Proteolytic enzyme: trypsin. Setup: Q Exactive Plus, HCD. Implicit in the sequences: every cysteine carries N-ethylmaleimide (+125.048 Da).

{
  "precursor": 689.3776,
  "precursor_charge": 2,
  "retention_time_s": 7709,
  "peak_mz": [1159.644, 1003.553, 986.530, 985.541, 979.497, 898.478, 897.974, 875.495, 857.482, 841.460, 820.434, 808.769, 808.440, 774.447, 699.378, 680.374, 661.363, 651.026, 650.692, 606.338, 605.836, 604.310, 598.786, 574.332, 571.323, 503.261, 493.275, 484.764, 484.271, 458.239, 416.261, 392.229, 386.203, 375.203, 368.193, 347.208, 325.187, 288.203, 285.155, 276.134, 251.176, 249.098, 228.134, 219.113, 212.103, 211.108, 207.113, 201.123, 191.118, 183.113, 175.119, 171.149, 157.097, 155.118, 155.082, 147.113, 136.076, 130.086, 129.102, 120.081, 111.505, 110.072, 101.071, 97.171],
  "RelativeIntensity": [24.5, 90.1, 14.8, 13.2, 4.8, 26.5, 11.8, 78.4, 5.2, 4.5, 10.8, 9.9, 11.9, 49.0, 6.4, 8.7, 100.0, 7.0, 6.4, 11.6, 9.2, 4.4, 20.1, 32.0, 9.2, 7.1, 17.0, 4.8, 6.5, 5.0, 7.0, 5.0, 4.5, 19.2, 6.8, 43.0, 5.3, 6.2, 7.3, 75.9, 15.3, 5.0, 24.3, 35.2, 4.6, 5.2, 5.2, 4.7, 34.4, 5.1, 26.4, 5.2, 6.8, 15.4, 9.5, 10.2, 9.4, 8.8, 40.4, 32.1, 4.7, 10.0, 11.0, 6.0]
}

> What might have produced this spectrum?
1. AFGVQTISGTGALR 0.99

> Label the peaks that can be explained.
m/z 661.36: y7
m/z 1003.55: y10
m/z 875.50: y9
m/z 276.13: b3
m/z 774.45: y8
m/z 347.21: a4
m/z 129.10: int(GV-28)
m/z 219.11: b2
m/z 191.12: a2
m/z 120.08: F immonium
m/z 574.33: y6
m/z 175.12: y1
m/z 1159.64: y12
m/z 228.13: int(VQ)
m/z 375.20: b4
m/z 493.28: y10-18^2
m/z 986.53: y10-17
m/z 985.54: y10-18
m/z 101.07: Q immonium
m/z 571.32: y12-18^2
m/z 680.37: p-18^2
m/z 285.16: int(GVQ)
m/z 503.26: b5
m/z 416.26: y4
m/z 157.10: int(GV)
m/z 699.38: b7-18
m/z 288.20: y2
m/z 857.48: y9-18
m/z 183.11: int(IS-18)
m/z 201.12: int(IS)
m/z 386.20: int(GVQT)
m/z 604.31: b6

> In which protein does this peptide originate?
Aspartate aminotransferase, cytoplasmic (Got1, Q8IHB4), residues 130 to 143.

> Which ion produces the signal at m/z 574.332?
m/z: 574.332 | Ion: y6 | Description: the last 6 residues (GTGALR), charge 1+